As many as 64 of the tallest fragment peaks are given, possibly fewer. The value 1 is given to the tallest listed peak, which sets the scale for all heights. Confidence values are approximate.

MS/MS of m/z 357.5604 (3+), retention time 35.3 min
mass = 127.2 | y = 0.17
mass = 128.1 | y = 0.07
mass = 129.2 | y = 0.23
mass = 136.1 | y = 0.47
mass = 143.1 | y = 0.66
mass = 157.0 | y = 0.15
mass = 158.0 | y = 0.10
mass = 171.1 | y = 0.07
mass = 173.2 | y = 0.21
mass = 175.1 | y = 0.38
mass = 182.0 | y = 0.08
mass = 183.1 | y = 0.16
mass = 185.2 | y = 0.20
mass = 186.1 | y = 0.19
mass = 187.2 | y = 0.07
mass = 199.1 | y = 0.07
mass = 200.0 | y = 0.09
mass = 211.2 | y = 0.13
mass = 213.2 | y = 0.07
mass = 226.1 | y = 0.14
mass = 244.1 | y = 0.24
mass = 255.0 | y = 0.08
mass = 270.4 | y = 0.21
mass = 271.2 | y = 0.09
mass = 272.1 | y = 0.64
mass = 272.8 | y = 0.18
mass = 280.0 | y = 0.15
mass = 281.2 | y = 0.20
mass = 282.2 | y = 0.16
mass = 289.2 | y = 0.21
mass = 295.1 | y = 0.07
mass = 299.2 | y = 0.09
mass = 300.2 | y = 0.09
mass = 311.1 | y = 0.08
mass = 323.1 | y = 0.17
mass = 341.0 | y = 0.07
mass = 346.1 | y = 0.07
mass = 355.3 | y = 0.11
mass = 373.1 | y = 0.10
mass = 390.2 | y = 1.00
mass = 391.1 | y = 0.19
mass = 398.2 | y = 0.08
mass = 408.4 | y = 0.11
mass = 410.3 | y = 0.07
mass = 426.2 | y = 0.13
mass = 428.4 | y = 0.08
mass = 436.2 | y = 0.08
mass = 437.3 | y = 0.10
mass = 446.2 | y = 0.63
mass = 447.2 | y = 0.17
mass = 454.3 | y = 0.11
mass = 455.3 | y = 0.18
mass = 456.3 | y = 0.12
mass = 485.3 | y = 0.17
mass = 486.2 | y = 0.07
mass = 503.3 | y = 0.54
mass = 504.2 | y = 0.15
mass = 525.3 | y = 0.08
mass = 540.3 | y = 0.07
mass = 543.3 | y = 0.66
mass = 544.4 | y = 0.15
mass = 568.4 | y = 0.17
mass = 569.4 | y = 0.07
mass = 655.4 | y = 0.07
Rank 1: GKLVGILTNR
How sure: 99%
Mods: none
Elemental formula: C47H87N15O13
Theoretical neutral mass: 1069.6608 Da
Error: -1.3 ppm
Bond coverage: 7 of 9
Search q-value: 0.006
From protein: Inosine-5'-monophosphate dehydrogenase (guaB, A0A1S1P243)
Species: Methylorubrum extorquens
Residues the ladder does not order: G1-L3
Peak annotations: 390.2 is y3, 272.1 is y2-NH3, 503.3 is y4, 175.1 is y1, 289.2 is y2, 281.2 is b3-H2O, 391.1 is y3 M+1, 455.3 is b5, 568.4 is b6, 485.3 is y4-H2O, 504.2 is y4 M+1, 373.1 is y3-NH3, 437.3 is b5-H2O, 299.2 is b3, 398.2 is b4, 569.4 is b6 M+1, 655.4 is y6-H2O

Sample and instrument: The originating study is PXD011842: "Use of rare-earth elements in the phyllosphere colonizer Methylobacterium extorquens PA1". The biological material was derived from Methylorubrum extorquens PA1. Sample details: strain: PA1; material: bacterial cells. Digestion was done with trypsin. Mass spectrometer Orbitrap Fusion, fragmentation HCD. Fragment masses are of low resolution, good to about 0.5 m/z.